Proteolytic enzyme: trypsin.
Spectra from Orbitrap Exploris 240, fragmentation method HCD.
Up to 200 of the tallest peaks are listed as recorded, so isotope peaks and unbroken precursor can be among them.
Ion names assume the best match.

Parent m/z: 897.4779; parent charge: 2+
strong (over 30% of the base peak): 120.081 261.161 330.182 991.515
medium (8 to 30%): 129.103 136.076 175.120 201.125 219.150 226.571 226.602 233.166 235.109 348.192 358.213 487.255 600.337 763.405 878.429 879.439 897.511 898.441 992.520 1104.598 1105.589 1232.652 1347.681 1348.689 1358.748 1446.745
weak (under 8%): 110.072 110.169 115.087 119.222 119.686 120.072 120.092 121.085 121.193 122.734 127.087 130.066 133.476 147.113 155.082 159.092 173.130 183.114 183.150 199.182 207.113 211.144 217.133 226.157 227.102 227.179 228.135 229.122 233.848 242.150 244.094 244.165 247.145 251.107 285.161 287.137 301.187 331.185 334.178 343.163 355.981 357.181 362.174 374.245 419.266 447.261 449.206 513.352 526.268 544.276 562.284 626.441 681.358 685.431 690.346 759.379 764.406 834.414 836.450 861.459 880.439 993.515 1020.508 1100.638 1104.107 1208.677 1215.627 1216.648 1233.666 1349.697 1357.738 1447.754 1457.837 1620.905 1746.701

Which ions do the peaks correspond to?
147.113,y1
244.165,y2
301.187,y3
358.213,y4
487.255,y5
600.337,y6
763.405,y7
878.429,y8
991.515,y9
1104.598,y10
1232.652,y11
1347.681,y12
1446.745,y13
201.125,b2
348.192,b3
447.261,b4
562.284,b5
690.346,b6
129.103,y1-H2O
226.157,y2-H2O
1215.627,y11-NH3
183.114,b2-H2O
330.182,b3-H2O
544.276,b5-H2O
173.130,a2
419.266,a4
127.087,internal GP-CO
155.082,internal GP
207.113,internal SF-CO
219.150,internal FV-CO
235.109,internal SF
242.150,internal QI
244.094,internal DQ
247.145,internal FV
334.178,internal SFV
343.163,internal VDQ
362.174,internal FVD
449.206,internal SFVD
120.081,immonium F
136.076,immonium Y
121.085,immonium F+i
331.185,b3-H2O+i
764.406,y7+i
879.439,y8+i
880.439,y8+2i
992.520,y9+i
993.515,y9+2i
1348.689,y12+i
1349.697,y12+2i
1447.754,y13+i

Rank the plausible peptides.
{"ISFVDQILDYIEGGPK": "99%"}